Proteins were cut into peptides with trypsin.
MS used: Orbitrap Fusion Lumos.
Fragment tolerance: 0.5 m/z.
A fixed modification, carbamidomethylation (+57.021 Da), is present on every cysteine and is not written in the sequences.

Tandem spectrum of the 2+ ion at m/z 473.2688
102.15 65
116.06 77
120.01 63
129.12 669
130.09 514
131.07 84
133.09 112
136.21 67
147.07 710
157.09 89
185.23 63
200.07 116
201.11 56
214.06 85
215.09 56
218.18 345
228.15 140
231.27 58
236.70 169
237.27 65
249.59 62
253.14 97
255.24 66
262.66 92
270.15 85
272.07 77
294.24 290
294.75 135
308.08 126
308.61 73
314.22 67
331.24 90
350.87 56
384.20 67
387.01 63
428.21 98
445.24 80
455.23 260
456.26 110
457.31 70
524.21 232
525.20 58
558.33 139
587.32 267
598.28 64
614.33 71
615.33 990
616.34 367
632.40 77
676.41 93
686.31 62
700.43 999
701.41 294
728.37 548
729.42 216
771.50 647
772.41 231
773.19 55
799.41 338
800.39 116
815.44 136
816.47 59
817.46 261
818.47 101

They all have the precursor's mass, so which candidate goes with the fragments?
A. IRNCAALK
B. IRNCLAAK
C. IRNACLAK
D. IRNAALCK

Result: C, IRNACLAK. Matched b and y ions by option: 9 for A, 7 for B, 12 for C and 7 for D.

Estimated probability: 99%
Interpreted peaks: y1 at 147.07; y2 at 218.18; y3 at 331.24; y6 at 676.41; b2 at 270.15; b3 at 384.20; b4 at 455.23; b4++ at 228.15; b5 at 615.33; b6 at 728.37; b7 at 799.41; y1-H2O at 129.12; y2-H2O at 200.07; y3-NH3 at 314.22; y7-NH3 at 815.44; b2-NH3 at 253.14; b5-NH3 at 598.28; a5 at 587.32; b4 isotope at 456.26; b5 isotope at 616.34; b6 isotope at 729.42; b7 isotope at 800.39; y7-NH3 isotope at 816.47